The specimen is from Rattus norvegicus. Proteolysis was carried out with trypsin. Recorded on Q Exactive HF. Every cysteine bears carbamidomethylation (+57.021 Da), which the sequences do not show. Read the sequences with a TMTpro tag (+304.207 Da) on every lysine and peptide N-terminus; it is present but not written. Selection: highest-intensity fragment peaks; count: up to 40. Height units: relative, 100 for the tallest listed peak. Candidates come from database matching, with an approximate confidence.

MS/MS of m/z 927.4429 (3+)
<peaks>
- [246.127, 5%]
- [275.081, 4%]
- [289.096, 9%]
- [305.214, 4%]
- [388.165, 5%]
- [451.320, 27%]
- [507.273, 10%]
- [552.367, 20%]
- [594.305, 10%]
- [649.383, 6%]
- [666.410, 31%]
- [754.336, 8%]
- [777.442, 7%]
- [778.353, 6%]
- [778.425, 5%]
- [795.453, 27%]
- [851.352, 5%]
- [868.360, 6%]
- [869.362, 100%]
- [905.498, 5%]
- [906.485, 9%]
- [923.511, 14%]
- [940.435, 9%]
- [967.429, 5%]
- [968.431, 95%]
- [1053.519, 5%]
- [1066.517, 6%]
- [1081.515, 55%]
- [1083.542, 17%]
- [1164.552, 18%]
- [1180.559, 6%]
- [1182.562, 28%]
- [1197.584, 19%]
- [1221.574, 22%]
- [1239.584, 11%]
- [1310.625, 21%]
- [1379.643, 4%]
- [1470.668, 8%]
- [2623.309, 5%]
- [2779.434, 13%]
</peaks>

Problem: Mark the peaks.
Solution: 275.081 = internal NC, 289.096 = internal CQ, 305.214 = tag ion, 388.165 = internal CLN, 451.320 = y1, 507.273 = b2, 552.367 = y2, 594.305 = b3, 649.383 = y3-NH3, 666.410 = y3, 754.336 = b4, 777.442 = y4-H2O, 778.425 = y4-NH3, 795.453 = y4, 851.352 = b5-H2O, 869.362 = b5, 905.498 = y5-H2O, 906.485 = y5-NH3, 923.511 = y5, 940.435 = a6, 968.431 = b6, 1053.519 = a7, 1066.517 = y6-NH3, 1081.515 = b7, 1083.542 = y6, 1164.552 = b8-H2O, 1180.559 = y7-NH3, 1182.562 = b8, 1197.584 = y7, 1221.574 = b9-H2O, 1239.584 = b9, 1310.625 = b10

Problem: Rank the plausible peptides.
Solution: SDSCDVLTGACLNCQENTK - confident